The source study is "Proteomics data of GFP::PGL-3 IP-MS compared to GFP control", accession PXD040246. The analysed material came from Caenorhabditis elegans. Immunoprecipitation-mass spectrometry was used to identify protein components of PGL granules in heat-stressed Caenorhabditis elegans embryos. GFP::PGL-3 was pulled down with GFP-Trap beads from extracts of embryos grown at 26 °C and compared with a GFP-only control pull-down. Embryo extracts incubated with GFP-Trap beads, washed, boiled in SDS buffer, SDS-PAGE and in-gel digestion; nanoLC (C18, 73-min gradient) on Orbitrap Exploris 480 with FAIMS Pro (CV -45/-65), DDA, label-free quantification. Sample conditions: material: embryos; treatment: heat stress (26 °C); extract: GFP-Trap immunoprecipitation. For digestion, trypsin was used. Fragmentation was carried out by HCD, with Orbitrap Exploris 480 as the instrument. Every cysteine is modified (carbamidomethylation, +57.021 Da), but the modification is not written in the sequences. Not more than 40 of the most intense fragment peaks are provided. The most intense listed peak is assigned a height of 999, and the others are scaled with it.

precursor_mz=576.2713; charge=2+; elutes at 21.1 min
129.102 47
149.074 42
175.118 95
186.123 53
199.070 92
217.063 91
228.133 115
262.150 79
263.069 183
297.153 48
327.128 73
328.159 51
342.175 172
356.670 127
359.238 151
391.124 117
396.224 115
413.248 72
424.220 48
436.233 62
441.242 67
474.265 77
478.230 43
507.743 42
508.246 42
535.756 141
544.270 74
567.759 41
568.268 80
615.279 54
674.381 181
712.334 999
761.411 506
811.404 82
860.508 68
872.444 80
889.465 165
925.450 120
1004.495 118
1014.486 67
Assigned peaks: y1 = 175.118, y3 = 359.238, y4 = 474.265, y6 = 674.381, y7 = 761.411, y8 = 889.465, y9 = 1004.495, b2 = 263.069, b3 = 391.124, y8-NH3 = 872.444, y8-H2O²⁺ = 436.233, b2-CH4SO = 199.070, b3-CH4SO = 327.128, parent-CH4SO²⁺ = 544.270, parent-NH3²⁺ = 567.759
Peptide call: M[Oxidation]DQSVTDAIR (0.99)
Mods: oxidation on M1; Mass error: -0.7 ppm; Bond coverage: 7 of 9; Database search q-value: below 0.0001; Source protein: CDK5RAP3 protein homolog (cdkr-3, Q9U2Y2); Residues: 134-143; Protein's organism: Caenorhabditis elegans; Precursor neutral mass: 1150.528 Da; Order not fixed by the main ion series: V5-T6, A8-I9